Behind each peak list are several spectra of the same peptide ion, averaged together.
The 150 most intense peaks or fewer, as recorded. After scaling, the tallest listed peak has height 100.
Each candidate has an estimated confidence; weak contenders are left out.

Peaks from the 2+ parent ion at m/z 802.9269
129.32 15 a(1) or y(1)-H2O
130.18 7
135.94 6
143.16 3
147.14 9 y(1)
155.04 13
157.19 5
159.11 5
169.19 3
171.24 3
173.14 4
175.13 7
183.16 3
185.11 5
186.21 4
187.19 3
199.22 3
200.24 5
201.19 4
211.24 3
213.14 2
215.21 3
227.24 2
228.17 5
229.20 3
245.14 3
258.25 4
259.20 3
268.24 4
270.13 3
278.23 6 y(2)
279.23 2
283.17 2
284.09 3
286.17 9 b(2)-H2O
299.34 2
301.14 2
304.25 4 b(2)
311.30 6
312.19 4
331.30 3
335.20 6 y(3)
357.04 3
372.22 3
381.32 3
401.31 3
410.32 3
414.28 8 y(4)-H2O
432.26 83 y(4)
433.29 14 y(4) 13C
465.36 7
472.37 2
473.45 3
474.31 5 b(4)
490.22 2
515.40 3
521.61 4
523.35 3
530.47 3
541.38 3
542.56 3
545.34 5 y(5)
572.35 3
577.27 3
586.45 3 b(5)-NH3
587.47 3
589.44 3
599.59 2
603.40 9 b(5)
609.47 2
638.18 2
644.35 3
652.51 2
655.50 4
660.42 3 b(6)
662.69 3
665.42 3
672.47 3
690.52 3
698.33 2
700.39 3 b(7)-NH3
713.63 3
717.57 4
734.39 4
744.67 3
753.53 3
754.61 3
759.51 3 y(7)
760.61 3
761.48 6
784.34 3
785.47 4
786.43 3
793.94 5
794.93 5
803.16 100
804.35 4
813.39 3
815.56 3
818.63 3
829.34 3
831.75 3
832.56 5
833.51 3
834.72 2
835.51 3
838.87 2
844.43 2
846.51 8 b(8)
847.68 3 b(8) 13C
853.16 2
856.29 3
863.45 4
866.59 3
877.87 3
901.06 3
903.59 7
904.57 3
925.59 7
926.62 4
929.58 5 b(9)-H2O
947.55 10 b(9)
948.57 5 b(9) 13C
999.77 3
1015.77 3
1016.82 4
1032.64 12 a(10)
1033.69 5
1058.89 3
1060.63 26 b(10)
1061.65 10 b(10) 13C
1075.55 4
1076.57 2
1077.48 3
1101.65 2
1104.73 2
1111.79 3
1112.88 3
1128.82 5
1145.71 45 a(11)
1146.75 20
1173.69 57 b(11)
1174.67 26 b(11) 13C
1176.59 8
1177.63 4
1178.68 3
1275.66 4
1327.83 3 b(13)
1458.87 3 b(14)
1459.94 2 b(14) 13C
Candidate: RFGLEGGETLIPGMK - near certain, 99%
Molecular formula: C71H117N19O21S
Calculated mass: 1603.8392 Da
Backbone bonds with an ion: 11 of 14

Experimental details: The sample originates from Zea mays. Fragmentation mode: HCD. The fragment scans are low resolution (about ±0.5 m/z).